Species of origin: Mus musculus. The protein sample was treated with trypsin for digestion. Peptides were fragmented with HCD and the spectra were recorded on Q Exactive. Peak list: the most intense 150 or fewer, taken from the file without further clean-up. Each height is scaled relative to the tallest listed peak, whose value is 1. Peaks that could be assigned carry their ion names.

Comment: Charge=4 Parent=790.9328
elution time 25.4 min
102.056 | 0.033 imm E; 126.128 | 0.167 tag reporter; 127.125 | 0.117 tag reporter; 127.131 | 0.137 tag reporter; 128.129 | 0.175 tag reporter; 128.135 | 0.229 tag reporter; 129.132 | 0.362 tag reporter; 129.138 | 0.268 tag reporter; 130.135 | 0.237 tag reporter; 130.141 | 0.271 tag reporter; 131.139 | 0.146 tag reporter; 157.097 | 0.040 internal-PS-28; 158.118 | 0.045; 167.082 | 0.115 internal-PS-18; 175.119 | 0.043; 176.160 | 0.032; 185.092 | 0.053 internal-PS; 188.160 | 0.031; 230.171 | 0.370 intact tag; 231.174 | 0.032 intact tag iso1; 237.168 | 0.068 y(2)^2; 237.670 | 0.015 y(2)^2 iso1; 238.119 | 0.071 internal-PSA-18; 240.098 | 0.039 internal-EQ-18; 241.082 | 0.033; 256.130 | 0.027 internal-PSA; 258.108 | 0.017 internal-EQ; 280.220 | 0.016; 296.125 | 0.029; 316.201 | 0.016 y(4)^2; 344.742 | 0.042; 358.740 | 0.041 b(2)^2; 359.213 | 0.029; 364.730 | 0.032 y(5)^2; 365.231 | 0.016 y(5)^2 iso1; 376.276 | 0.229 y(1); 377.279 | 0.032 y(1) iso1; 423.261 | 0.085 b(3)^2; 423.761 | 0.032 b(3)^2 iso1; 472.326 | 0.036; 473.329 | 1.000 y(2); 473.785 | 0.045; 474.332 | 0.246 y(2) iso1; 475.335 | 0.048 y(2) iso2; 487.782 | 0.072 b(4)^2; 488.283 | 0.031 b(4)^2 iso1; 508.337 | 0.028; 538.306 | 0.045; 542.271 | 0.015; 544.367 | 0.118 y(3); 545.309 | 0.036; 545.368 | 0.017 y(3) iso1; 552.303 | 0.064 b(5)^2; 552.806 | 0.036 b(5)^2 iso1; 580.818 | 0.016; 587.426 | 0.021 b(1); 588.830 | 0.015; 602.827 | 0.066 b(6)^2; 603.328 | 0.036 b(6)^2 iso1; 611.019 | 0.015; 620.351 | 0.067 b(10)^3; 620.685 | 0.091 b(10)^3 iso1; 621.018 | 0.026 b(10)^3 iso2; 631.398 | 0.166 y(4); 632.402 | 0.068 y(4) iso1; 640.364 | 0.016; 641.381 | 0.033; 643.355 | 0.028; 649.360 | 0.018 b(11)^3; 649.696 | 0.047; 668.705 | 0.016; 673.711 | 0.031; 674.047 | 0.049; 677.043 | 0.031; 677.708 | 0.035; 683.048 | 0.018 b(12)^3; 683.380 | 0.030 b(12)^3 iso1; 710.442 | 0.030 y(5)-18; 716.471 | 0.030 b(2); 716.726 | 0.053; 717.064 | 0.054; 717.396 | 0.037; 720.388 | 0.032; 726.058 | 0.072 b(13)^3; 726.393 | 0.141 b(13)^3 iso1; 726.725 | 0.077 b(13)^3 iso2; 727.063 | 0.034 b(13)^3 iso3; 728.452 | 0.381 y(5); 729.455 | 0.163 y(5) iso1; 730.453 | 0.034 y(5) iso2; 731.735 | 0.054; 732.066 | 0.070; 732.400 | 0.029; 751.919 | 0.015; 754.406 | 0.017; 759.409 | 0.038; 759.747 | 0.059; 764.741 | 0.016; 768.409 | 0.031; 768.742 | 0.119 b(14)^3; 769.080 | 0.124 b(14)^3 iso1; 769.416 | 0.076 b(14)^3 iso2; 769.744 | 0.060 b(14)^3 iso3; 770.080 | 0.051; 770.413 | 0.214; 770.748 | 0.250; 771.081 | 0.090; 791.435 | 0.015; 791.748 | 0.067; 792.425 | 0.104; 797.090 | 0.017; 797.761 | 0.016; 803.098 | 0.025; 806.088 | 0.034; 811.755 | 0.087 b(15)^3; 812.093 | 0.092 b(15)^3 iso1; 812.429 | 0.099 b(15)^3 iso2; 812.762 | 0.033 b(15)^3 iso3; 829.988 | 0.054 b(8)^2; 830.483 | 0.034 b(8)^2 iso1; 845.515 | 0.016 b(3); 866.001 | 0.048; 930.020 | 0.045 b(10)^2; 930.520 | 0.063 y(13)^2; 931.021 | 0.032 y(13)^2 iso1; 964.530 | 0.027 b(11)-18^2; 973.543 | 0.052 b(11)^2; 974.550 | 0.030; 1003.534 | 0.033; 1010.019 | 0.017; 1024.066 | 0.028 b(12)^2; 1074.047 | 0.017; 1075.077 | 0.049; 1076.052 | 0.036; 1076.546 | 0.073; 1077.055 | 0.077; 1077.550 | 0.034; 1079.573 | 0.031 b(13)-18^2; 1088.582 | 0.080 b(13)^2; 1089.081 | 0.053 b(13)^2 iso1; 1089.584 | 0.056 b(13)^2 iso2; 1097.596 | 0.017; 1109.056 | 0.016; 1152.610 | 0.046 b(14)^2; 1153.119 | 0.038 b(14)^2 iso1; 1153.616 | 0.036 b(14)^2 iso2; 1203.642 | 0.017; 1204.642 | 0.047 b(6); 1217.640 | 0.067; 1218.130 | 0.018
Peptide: [TMT6plex]-K[TMT6plex]EEEETPK[TMT6plex]AESTEQEPSAPK[TMT6plex] [99%]
Molecular formula: C125[13C]16H230N28[15N]4O48
Precursor mass error: +2.0 ppm
Share of listed intensity explained: 75%
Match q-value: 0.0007
Species: Mus musculus